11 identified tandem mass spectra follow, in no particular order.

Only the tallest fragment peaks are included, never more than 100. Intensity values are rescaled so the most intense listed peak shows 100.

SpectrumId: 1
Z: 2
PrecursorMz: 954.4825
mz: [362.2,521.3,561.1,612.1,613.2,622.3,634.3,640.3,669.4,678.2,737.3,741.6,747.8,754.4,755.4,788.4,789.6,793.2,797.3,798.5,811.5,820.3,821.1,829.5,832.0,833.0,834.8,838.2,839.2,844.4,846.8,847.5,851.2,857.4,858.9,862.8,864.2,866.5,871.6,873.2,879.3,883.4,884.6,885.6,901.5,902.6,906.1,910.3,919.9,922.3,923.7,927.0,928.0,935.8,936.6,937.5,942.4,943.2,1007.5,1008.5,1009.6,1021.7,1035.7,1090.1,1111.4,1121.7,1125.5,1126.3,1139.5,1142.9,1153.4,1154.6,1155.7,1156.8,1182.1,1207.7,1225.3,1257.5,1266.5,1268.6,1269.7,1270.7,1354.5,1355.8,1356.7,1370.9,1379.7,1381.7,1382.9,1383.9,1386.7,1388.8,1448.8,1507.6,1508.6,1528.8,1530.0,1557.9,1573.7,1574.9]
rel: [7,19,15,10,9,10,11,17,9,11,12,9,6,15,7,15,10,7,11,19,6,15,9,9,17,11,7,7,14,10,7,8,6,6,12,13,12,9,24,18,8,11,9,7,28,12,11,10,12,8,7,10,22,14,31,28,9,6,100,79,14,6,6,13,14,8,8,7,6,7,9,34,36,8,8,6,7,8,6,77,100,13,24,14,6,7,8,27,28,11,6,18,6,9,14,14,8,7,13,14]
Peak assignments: {"y4": 521.3, "y5 +L": 634.3, "y6 +Y": 797.3, "y8 +PI": 1007.5, "y9 +F": 1154.6, "y10 +N": 1268.6, "y11 +I": 1381.7, "y12 +F": 1528.8, "y13²⁺ +E": 829.5, "y14²⁺ +S": 873.2, "b5": 640.3, "b6 +N": 754.4, "b7 +F": 901.5, "b9 +PI": 1111.4, "b12 +YLW": 1573.7, "b3-H2O": 362.2, "b5-H2O": 622.3, "b6-NH3": 737.3, "b7-H2O": 883.4, "b10-NH3": 1257.5, "b6+i": 755.4, "b7+i": 902.6, "y8+i": 1008.5, "y11+i": 1382.9, "b12+i": 1574.9}
Peptide matches:
1. YSEFINFPIYLWTSK	firm
Cleavages seen: 11 of 14 | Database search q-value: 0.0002 | Neutral mass: 1906.950 Da | Order taken from the database: P8-I9, T13-K15

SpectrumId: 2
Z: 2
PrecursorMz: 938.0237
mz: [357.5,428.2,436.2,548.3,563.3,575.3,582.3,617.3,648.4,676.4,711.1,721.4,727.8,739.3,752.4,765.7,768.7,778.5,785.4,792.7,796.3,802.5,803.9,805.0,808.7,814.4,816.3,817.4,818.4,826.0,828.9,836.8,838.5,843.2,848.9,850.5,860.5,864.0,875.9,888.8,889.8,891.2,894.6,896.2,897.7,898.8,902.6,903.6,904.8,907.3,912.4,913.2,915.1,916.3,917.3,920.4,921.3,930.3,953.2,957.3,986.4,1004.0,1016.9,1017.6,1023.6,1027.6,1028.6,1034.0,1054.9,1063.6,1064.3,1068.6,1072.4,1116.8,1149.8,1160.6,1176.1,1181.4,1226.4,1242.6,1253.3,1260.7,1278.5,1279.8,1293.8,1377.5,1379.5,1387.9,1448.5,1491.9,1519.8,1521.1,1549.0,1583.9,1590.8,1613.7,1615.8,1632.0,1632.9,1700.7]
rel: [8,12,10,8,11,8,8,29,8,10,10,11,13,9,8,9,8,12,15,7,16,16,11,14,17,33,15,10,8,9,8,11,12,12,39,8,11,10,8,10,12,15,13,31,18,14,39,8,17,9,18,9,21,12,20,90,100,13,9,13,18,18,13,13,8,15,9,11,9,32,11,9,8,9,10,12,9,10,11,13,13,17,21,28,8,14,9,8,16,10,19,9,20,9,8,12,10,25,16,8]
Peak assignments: {"y3 +IPK": 357.5, "y4 +A": 428.2, "y5 +F": 575.3, "y8 +GAL": 816.3, "y12": 1278.5, "y14 +NV": 1491.9, "y15 +V": 1590.8, "b16": 1632.0, "y12-H2O": 1260.7, "y8+i": 817.4, "b16+i": 1632.9}
Peptide matches:
1. GQVVNVFDSLGALFAIPK	good
Cleavages seen: 8 of 17 | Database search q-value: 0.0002 | Neutral mass: 1874.033 Da | Order taken from the database: G1-V3, N5-V6, F7-L10, G11-L13, P17-K18

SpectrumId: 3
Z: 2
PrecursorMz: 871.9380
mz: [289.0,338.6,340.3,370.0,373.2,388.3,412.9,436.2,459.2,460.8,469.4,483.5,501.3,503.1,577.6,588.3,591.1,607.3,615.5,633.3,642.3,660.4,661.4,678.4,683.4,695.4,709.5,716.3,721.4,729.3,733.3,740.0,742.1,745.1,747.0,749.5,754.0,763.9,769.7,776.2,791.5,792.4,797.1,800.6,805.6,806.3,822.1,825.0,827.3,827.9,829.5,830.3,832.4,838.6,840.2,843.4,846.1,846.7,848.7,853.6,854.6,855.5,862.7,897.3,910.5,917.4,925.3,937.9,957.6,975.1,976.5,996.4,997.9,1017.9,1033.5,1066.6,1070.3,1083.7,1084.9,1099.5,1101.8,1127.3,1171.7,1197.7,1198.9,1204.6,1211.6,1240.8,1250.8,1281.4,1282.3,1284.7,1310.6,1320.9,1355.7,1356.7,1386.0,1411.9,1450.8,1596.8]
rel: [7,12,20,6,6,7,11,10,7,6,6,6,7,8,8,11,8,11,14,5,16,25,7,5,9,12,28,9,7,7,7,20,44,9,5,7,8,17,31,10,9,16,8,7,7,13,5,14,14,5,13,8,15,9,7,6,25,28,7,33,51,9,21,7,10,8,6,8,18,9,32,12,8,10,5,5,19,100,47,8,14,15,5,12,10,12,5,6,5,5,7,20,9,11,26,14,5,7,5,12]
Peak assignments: {"y4": 501.3, "y5 +N": 615.5, "y9": 1083.7, "y10 +N": 1197.7, "y11 +S": 1284.7, "y12²⁺ +A": 678.4, "b5": 459.2, "b7 +SN": 660.4, "b15": 1596.8, "y4-H2O": 483.5, "y9-NH3": 1066.6, "b7-H2O": 642.3, "b14-H2O": 1450.8, "y12 or b13": 1355.7, "b7+i": 661.4}
Peptide matches:
1. TSAQASNPEQNNLLQK	firm
Cleavages seen: 7 of 15 | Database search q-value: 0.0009 | Neutral mass: 1741.861 Da | Order taken from the database: T1-Q4, P8-N11, L13-Q15

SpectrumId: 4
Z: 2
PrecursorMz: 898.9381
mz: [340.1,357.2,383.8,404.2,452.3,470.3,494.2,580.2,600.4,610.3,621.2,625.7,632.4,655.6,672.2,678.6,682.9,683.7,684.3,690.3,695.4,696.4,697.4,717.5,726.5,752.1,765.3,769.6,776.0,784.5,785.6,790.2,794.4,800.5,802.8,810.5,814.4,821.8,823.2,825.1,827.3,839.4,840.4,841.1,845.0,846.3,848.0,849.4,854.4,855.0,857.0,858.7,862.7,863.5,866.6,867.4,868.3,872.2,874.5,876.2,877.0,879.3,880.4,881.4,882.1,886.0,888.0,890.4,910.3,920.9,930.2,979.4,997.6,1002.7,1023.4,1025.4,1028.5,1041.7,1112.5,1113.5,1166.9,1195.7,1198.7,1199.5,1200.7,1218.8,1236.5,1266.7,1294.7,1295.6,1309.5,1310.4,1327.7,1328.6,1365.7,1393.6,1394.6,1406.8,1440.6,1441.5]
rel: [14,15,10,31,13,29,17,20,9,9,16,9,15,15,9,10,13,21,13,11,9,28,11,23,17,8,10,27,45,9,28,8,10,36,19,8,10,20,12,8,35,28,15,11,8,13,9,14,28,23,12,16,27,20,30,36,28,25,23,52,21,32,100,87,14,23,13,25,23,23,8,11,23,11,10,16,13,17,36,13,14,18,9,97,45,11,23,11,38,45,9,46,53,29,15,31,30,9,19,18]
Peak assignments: {"y4": 404.2, "y6 +EV": 632.4, "y7 +H": 769.6, "y9 +EV": 997.6, "y10 +D": 1112.5, "y11 +S": 1199.5, "y11²⁺": 600.4, "y12 +Q": 1327.7, "y13 +L": 1440.6, "b3 +VEQ": 357.2, "b4 +L": 470.3, "b7 +QSD": 800.5, "b9 +EV": 1028.5, "b11 +HE": 1294.7, "b12 +V": 1393.6, "b3-NH3": 340.1, "b4-H2O": 452.3, "b5-H2O": 580.2, "y10+i": 1113.5, "y11+i": 1200.7, "y12+i": 1328.6, "b12+i": 1394.6, "y13+i": 1441.5}
Peptide matches:
1. VEQLQSDEVHEVGAEK	firm
Cleavages seen: 9 of 15 | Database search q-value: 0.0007 | Neutral mass: 1795.862 Da | Order taken from the database: V1-Q3, E8-V9, G13-K16

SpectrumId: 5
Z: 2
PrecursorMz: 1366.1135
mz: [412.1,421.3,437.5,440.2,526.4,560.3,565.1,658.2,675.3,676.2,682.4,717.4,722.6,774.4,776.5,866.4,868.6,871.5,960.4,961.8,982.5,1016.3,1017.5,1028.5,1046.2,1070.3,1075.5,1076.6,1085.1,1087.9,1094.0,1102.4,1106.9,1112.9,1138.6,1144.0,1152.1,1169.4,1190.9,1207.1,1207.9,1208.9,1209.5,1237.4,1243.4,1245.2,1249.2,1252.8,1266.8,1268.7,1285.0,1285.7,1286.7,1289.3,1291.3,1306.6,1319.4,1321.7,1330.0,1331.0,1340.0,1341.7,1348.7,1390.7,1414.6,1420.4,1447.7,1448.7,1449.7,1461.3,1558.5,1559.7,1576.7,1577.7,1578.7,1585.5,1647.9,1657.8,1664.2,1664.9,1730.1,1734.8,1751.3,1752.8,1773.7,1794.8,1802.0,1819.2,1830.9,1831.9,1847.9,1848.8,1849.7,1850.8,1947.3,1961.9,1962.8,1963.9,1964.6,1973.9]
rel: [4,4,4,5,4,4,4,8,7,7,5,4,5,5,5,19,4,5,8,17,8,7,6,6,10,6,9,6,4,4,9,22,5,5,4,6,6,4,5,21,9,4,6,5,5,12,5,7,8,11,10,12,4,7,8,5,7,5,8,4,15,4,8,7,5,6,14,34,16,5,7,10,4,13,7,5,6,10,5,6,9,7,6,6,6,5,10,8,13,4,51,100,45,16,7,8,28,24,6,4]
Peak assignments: {"y5": 560.3, "y6 +D": 675.3, "y7 +V": 774.4, "y9 +EG": 960.4, "y10 +D": 1075.5, "y13 +ADE": 1390.7, "y14 +G": 1447.7, "y15 +E": 1576.7, "y18 +PSS": 1847.9, "y19 +N": 1961.9, "y22²⁺ +IGA": 1102.4, "y25²⁺ +SVD": 1252.8, "b15": 1341.7, "y15-NH3": 1559.7, "y18-NH3": 1830.9, "b10-H2O": 866.4, "b13-NH3": 1138.6, "b14-H2O": 1266.8, "y10+i": 1076.6, "y18-NH3+i": 1831.9}
Peptide matches:
1. GAVSVDIGANPSSEGADEDEGVDDQAVK	firm
Cleavages seen: 12 of 27 | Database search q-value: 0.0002 | Neutral mass: 2730.212 Da | Order taken from the database: G1-V3, S4-D6, I7-A9, P11-S13, A16-E18, E20-G21, D24-K28

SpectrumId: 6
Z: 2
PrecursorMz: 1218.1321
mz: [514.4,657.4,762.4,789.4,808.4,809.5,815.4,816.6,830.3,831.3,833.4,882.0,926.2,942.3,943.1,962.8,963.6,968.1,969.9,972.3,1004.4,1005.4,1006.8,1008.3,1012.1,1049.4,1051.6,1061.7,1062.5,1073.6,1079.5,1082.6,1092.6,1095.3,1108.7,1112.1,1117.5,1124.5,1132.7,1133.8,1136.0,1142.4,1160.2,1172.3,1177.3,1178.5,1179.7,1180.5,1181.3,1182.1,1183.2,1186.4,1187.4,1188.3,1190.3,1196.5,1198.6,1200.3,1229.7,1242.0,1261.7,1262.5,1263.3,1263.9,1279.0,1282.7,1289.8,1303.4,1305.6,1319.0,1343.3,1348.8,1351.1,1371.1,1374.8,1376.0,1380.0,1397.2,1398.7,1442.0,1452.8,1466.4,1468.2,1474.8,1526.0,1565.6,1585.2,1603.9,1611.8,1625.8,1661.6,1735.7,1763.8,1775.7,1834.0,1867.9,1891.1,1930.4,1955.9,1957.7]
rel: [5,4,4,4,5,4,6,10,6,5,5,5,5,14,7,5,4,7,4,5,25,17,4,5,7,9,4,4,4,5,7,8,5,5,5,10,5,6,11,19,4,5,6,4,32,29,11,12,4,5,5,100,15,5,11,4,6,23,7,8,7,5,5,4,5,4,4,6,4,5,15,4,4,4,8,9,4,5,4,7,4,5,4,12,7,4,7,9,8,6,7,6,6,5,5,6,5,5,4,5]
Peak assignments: {"y4": 514.4, "y6 +FF": 808.4, "y8 +PV": 1004.4, "y9 +K": 1132.7, "y10 +E": 1261.7, "y11 +I": 1374.8, "b7": 762.4, "b8 +A": 833.4, "b6-H2O": 657.4, "b8-H2O": 815.4, "y8+i": 1005.4, "y10+i": 1262.5}
Peptide matches:
1. [Acetyl]-ATLAM[Oxidation]ESAEVIEKPVFFPEIR	good
Cleavages seen: 8 of 20 | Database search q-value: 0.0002 | Neutral mass: 2434.250 Da | Order taken from the database: A1-S7, E9-V10, P14-V15, P18-R21

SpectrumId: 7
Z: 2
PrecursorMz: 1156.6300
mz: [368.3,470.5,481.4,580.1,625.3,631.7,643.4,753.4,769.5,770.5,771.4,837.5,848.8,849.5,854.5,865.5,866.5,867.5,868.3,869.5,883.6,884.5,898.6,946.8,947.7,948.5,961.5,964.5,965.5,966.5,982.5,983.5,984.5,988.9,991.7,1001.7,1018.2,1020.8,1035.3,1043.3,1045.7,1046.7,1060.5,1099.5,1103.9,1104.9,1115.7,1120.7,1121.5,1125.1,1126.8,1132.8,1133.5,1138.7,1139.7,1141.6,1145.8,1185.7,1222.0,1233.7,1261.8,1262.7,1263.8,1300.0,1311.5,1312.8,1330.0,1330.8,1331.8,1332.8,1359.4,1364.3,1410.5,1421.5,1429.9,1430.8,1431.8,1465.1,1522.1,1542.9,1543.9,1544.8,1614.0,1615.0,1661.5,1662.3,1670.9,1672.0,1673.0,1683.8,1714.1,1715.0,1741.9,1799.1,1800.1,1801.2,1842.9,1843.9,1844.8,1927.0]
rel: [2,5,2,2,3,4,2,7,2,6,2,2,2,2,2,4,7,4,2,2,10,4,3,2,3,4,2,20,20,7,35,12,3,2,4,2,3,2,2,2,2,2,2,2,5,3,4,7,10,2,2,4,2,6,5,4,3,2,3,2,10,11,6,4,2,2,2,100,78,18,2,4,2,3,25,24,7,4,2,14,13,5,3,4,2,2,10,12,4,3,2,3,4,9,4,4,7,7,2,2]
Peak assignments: {"y4": 470.5, "y7 +GLE": 769.5, "y8 +E": 898.6, "y9 +F": 1045.7, "y10 +S": 1132.8, "y11 +T": 1233.7, "y12 +P": 1330.8, "y13 +V": 1429.9, "y14 +L": 1542.9, "y15 +A": 1614.0, "y16 +G": 1670.9, "y18 +GA": 1799.1, "b9": 770.5, "b10 +L": 883.6, "b11 +V": 982.5, "b18": 1714.1, "b19 +E": 1842.9, "y10-NH3": 1115.7, "b7-NH3": 625.3, "b9-NH3": 753.4, "b10-H2O": 865.5, "b10-NH3": 866.5, "b11-H2O or y19²⁺": 964.5, "b9+i": 771.4, "b10-NH3+i": 867.5, "b10+i": 884.5, "b11+i": 983.5, "y12+i": 1331.8, "y13+i": 1430.8, "y15+i": 1615.0, "y16+i": 1672.0, "y18+i": 1800.1, "b19+i": 1843.9}
Peptide matches:
1. NSALQGAGALVPTSFEGLEPLIK	firm
Cleavages seen: 13 of 22 | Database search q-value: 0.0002 | Neutral mass: 2311.245 Da | Order taken from the database: N1-Q5, G6-A7, G17-L18, P20-K23

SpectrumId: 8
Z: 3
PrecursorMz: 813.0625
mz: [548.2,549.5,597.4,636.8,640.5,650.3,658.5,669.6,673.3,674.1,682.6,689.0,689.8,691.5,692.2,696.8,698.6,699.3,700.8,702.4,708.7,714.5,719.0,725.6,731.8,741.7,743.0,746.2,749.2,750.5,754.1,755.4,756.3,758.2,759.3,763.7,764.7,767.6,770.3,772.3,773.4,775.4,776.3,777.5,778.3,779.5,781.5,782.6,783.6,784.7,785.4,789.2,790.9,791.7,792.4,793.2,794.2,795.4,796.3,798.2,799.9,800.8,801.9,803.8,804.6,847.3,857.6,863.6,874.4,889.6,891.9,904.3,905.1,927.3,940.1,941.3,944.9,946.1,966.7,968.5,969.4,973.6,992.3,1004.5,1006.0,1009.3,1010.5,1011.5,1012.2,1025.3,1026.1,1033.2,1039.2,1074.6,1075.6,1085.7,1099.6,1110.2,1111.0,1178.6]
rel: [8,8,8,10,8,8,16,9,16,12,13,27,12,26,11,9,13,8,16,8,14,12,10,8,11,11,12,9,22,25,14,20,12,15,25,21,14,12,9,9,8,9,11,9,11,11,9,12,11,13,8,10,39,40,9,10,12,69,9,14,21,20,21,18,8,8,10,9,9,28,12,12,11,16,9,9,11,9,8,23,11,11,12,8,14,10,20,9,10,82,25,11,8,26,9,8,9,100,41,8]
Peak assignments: {"y8": 1010.5, "y9²⁺ +S": 549.5, "y11²⁺ +HF": 691.5, "y12²⁺ +Q": 755.4, "y13²⁺ +A": 790.9, "y14²⁺ +L": 847.3, "y16²⁺ +EL": 968.5, "y17²⁺ +L": 1025.3, "y18²⁺ +V": 1074.6, "y19²⁺ +A": 1110.2, "b8": 857.6, "b11²⁺ +AQH": 597.4, "b13²⁺ +FS": 714.5, "b18²⁺": 1039.2, "y8+i": 1011.5}
Peptide matches:
1. AM[Oxidation]AVLELLAQHFSDEEYLGER	firm
Cleavages seen: 12 of 20 | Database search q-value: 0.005 | Neutral mass: 2436.166 Da | Order taken from the database: A1-M2, E6-L7, D14-L18, G19-R21

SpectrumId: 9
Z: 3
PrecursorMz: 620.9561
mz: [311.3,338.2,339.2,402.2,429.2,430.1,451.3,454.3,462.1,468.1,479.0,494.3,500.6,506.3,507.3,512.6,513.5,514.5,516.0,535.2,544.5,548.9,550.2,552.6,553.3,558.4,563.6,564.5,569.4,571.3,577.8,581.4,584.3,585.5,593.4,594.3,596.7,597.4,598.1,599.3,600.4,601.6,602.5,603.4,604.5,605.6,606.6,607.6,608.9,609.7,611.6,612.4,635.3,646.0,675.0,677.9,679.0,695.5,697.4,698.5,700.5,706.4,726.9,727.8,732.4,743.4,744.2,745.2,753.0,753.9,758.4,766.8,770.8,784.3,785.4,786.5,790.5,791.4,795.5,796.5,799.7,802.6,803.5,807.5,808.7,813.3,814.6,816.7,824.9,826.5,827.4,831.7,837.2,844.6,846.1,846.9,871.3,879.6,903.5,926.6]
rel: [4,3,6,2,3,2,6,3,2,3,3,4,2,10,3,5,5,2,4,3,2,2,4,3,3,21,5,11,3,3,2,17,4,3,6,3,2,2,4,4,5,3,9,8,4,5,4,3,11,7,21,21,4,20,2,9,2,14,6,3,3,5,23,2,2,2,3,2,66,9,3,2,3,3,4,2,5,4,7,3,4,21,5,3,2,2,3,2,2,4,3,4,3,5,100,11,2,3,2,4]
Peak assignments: {"y5": 635.3, "y6 +A": 706.4, "y10²⁺": 581.4, "y11²⁺ +E": 646.0, "y12²⁺ +V": 695.5, "y13²⁺ +D": 753.0, "y14²⁺ +V": 802.6, "y15²⁺ +S": 846.1, "y15³⁺": 564.5, "b6": 571.3}
Peptide matches:
1. GLSVDVEGFNHAMEEAR	firm
Cleavages seen: 8 of 16 | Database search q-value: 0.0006 | Neutral mass: 1859.846 Da | Order taken from the database: G1-L2, G8-H11, M13-R17

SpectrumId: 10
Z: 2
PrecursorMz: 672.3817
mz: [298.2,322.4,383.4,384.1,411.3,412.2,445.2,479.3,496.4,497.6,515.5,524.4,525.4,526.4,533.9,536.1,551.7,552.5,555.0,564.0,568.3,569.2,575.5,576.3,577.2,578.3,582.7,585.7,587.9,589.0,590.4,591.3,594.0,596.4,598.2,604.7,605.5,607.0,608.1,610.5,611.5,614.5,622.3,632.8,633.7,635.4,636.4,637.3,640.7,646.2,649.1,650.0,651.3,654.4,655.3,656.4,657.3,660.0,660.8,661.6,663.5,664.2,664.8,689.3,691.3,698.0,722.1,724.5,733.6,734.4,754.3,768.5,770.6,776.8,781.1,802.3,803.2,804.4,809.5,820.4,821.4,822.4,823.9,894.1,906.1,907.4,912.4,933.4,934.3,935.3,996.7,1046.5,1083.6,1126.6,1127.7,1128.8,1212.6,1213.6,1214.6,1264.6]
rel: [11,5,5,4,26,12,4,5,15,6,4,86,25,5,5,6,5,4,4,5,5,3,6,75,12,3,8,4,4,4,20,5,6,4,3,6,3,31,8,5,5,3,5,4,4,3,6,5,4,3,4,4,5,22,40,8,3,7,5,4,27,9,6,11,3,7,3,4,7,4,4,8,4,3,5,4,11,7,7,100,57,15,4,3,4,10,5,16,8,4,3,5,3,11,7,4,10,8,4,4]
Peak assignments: {"y5": 576.3, "y7 +PF": 820.4, "y8 +L": 933.4, "y9 +L": 1046.5, "b3 +ILA": 298.2, "b4 +L": 411.3, "b5 +L": 524.4, "b7 +PF": 768.5, "b10 +SNN": 1083.6, "b11 +E": 1212.6, "a4": 383.4, "a5": 496.4, "p-H2O²⁺": 663.5, "p-NH3²⁺": 664.2, "b5+i": 525.4, "y5+i": 577.2, "y7+i": 821.4, "y8+i": 934.3, "b11+i": 1213.6}
Peptide matches:
1. ILALLPFSNNEI	firm
Cleavages seen: 6 of 11 | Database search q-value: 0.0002 | Neutral mass: 1342.749 Da | Order taken from the database: I1-A3, P6-F7, S8-N10

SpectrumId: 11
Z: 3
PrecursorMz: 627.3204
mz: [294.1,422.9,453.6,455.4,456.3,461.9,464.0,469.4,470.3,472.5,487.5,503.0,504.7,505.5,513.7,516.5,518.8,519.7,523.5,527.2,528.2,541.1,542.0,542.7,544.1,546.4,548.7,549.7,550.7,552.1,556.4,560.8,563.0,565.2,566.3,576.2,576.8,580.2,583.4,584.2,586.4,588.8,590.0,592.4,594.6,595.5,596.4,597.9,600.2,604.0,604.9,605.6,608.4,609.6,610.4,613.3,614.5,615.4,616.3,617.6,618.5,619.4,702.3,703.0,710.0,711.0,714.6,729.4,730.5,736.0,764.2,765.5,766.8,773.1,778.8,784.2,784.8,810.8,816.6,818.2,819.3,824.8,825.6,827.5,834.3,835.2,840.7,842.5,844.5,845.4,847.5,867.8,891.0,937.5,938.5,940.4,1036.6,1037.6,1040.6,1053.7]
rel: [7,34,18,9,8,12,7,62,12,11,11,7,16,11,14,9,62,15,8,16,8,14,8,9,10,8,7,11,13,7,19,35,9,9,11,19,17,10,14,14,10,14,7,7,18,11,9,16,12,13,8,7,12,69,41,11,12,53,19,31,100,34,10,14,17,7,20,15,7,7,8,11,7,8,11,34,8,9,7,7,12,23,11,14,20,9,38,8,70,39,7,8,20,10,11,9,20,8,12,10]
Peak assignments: {"y7": 844.5, "y8²⁺ +V": 472.5, "y9²⁺ +H": 541.1, "y12²⁺ +HDA": 702.3, "y13²⁺ +Y": 784.2, "y14²⁺ +L": 840.7, "y14³⁺": 560.8, "y15²⁺ +T": 891.0, "b5": 614.5, "b8 +DAH": 937.5, "b8²⁺": 469.4, "b9 +V": 1036.6, "b9²⁺": 518.8, "b15²⁺": 867.8, "y7²⁺ or y11³⁺": 422.9, "y5-H2O or b11-H2O²⁺": 615.4, "b6 or y6-H2O": 729.4, "y7+i": 845.4, "b9+i": 1037.6}
Peptide matches:
1. VTLYHDAHVPNNFQPK	firm
Cleavages seen: 9 of 15 | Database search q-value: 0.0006 | Neutral mass: 1878.939 Da | Order taken from the database: D6-A7, P10-P15

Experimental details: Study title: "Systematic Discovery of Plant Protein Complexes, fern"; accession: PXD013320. Source species: Ceratopteris richardii. The proteins underwent trypsin digestion. Measured on Orbitrap Fusion. Expect fragment mass errors of up to 0.5 m/z.